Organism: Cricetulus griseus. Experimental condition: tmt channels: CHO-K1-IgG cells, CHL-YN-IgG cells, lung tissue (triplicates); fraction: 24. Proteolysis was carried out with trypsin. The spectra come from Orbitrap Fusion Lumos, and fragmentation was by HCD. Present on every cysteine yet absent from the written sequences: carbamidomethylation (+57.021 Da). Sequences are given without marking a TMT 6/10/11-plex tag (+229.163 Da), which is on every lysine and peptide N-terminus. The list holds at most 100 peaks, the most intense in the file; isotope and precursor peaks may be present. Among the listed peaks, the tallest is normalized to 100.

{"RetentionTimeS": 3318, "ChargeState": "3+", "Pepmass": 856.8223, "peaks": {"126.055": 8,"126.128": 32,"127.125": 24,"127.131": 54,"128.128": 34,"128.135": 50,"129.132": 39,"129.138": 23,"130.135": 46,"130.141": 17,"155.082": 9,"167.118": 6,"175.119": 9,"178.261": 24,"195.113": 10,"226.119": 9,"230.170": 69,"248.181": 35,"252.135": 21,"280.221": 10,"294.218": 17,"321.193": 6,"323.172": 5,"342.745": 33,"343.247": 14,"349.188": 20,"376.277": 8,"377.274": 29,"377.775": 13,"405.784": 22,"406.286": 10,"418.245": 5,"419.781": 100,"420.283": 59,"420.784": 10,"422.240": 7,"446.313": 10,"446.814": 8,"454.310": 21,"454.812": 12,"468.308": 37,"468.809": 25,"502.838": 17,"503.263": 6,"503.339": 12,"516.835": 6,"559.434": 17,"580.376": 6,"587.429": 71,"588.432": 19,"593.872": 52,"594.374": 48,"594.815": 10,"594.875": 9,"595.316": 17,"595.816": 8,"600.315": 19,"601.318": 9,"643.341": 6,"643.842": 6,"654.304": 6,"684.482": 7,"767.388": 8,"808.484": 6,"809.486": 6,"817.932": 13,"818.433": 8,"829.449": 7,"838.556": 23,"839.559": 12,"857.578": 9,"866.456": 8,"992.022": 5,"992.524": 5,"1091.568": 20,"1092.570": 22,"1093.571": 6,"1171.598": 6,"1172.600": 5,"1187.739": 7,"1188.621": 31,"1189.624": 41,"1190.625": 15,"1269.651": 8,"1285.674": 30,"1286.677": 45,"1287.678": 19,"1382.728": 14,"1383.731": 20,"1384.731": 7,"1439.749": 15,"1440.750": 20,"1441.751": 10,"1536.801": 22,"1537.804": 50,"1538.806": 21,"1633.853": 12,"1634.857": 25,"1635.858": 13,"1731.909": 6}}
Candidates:
1. KPPGPPPGPPPPQVLQMYGR (0.99)
Formula: C114[13C]8H192N28[15N]2O28S
Precursor mass error: -0.1 ppm
Explained intensity: 75%
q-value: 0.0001
Neutral mass: 2567.445 Da
Stretches of unproven order: P3-G4, P12-Q13, Q16-G19
Ion assignments:
175.12,y1 +R
654.30,y5
767.39,y6 +L
866.46,y7 +V
1091.57,y9 +PQ
1188.62,y10 +P
594.82,y10²⁺
1285.67,y11 +P
643.34,y11²⁺
1382.73,y12 +P
1439.75,y13 +G
1536.80,y14 +P
1633.85,y15 +P
587.43,b1 +K
294.22,b1²⁺
684.48,b2 +P
342.75,b2²⁺
838.56,b4 +PG
419.78,b4²⁺
468.31,b5²⁺ +P
516.84,b6²⁺ +P
593.87,b8²⁺ +PG
1171.60,y10-NH3
559.43,a1
155.08,internal PG
167.12,internal PP-CO
195.11,internal PP
226.12,internal PQ
252.14,internal PPG
323.17,internal PPQ
349.19,internal PPGP
422.24,internal PPQV
503.26,internal PGPPPG
230.17,intact tag
126.13,tag reporter
127.13,tag reporter
127.13,tag reporter
128.13,tag reporter
128.14,tag reporter
129.13,tag reporter
129.14,tag reporter
130.14,tag reporter
130.14,tag reporter
343.25,b2²⁺+i
420.28,b4²⁺+i
420.78,b4²⁺+2i
468.81,b5²⁺+i
588.43,b1+i
594.37,b8²⁺+i
594.88,b8²⁺+2i
643.84,y11²⁺+i
839.56,b4+i
1092.57,y9+i
1093.57,y9+2i
1172.60,y10-NH3+i
1189.62,y10+i
1190.63,y10+2i
1286.68,y11+i
1287.68,y11+2i
1383.73,y12+i
1384.73,y12+2i
1440.75,y13+i
1441.75,y13+2i